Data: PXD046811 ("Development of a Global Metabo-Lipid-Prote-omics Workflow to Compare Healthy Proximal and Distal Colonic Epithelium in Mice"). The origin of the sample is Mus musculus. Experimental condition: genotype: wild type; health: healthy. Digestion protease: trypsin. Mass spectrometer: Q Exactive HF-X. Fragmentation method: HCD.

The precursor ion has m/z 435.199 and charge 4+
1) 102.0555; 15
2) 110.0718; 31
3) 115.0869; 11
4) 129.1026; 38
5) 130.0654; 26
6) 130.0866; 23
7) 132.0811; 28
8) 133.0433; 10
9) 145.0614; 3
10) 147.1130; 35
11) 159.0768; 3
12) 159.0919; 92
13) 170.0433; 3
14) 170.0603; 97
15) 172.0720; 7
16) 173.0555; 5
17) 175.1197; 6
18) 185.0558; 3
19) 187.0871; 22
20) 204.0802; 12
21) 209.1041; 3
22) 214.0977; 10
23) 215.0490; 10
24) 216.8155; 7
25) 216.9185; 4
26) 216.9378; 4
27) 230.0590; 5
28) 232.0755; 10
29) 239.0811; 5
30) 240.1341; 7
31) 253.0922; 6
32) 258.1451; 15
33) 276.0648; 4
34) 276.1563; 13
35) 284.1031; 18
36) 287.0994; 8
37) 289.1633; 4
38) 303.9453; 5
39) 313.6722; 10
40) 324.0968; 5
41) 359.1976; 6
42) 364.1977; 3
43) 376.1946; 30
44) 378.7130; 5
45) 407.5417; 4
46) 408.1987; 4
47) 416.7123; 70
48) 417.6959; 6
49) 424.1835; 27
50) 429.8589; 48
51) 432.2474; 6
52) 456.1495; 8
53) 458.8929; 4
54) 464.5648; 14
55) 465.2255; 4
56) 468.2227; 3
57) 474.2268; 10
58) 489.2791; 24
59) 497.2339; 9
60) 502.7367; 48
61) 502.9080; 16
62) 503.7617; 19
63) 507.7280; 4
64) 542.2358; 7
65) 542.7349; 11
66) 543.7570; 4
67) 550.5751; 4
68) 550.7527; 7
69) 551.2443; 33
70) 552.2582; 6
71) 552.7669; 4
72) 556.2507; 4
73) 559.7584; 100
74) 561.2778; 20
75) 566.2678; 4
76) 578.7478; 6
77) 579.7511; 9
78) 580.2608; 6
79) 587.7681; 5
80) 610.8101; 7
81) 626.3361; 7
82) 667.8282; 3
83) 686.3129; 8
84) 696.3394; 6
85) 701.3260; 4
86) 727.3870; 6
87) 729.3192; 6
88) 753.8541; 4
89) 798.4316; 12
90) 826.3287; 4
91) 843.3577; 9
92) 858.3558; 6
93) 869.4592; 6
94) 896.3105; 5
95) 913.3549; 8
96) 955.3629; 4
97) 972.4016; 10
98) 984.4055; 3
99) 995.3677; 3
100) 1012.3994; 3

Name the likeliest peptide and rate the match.
#1 AC(cam)DGNVDHAATHISNR (prob. 99%)

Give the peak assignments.
175.1197 [y(1)] | 289.1633 [y(2)] | 376.1946 [y(3)] | 489.2791 [y(4)] | 626.3361 [y(5)] | 313.6722 [y(5)^2] | 727.3870 [y(6)] | 364.1977 [y(6)^2] | 798.4316 [y(7)] | 869.4592 [y(8)] | 503.7617 [y(9)^2] | 561.2778 [y(10)^2] | 610.8101 [y(11)^2] | 407.5417 [y(11)^3] | 667.8282 [y(12)^2] | 696.3394 [y(13)^2] | 464.5648 [y(13)^3] | 753.8541 [y(14)^2] | 502.9080 [y(14)^3] | 556.2507 [y(15)^3] | 232.0755 [b(2)] | 552.7669 [y(10)-NH3^2] | 204.0802 [a(2)] | 110.0718 [imm. H] | 133.0433 [imm. C(cam)]

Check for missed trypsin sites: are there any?
There are none.

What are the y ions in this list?
y1, y2, y3, y4, y5, y6, y7, y8, y9, y10, y11, y12, y13, y14 and y15.

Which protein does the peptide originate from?
NEDD8 ultimate buster 1 (Nub1, P54729), residues 398 to 413.

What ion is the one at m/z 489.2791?
m/z 489.2791: y(4), the last 4 residues (ISNR), charge 1+.